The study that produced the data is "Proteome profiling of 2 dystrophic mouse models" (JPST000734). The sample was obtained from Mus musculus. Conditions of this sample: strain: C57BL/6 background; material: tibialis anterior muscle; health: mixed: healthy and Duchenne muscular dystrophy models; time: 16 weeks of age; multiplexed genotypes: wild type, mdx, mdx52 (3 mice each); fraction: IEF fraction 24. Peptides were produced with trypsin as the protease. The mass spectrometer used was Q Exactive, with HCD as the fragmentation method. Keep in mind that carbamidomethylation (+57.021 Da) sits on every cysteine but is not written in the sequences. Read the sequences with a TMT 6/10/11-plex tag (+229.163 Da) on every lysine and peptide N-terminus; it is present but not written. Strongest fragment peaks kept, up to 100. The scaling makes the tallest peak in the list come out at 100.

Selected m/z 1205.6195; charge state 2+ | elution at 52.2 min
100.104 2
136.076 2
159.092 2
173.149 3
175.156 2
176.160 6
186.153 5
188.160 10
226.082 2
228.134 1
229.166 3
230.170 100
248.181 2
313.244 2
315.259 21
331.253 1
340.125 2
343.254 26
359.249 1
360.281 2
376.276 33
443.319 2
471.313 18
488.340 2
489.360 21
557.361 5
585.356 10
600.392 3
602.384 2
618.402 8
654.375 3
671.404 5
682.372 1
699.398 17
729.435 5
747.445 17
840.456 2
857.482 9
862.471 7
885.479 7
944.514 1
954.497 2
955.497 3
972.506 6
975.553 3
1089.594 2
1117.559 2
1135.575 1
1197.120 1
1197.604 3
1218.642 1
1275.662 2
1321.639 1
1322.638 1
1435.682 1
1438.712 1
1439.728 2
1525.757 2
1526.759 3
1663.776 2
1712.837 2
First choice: IQNNWSYGENIDEELK
P(correct): 0.99
Not ruled out: -
Elemental formula: C101[13C]8H166N24[15N]2O35 | Theoretical neutral mass: 2409.2218 Da | Mass error: +1.1 ppm | Intensity explained: 85% | Residues the ladder does not order: none
Labelled peaks: imm(Y) 136.076; imm(W) 159.092; internal NI 228.134; whole tag 230.170; a1 315.259; b1 343.254; y1-NH3 359.249; y1 376.276; a2 443.319; b2 471.313; y2 489.360; a3 557.361; b3 585.356; y3-H2O 600.392; y3 618.402; a4 671.404; b4-NH3 682.372; b4 699.398; y4-H2O 729.435; y4 747.445; a5 857.482; y5 862.471; b5 885.479; a6 944.514; b6-H2O 954.497; b6 972.506; y6 975.553; y7 1089.594; b7-H2O 1117.559; b7 1135.575; y8 1218.642; y9 1275.662; b9 1321.639; b9 isotope 1322.638; b10 1435.682; y11 1525.757; y11 isotope 1526.759